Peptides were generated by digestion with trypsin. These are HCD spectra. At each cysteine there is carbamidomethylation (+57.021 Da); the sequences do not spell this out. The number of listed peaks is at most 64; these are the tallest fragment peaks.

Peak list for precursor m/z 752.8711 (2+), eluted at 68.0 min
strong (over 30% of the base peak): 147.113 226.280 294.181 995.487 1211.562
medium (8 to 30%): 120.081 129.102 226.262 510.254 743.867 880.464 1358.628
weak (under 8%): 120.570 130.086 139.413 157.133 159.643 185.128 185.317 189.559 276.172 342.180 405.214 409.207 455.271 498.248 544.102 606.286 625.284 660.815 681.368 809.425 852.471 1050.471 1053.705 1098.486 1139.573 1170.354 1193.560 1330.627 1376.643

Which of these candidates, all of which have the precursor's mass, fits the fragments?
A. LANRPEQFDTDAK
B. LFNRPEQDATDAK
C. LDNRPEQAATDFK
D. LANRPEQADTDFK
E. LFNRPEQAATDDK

It's D: LANRPEQADTDFK.

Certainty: confident, 99%
Assignments: Imm-F = 120.081, y1-H2O = 129.102, y1-NH3 = 130.086, y1 = 147.113, a2 = 157.133, b2 = 185.128, y2-H2O = 276.172, y2 = 294.181, b7^2 = 405.214, y3 = 409.207, b4 = 455.271, b9^2 = 498.248, y4 = 510.254, b11^2 = 606.286, y5 = 625.284, y11^2 = 660.815, b6 = 681.368, prec-H2O^2 = 743.867, b7 = 809.425, a8 = 852.471, b8 = 880.464, b9 = 995.487, y9 = 1050.471, b11-H2O = 1193.560, b11 = 1211.562, b12 = 1358.628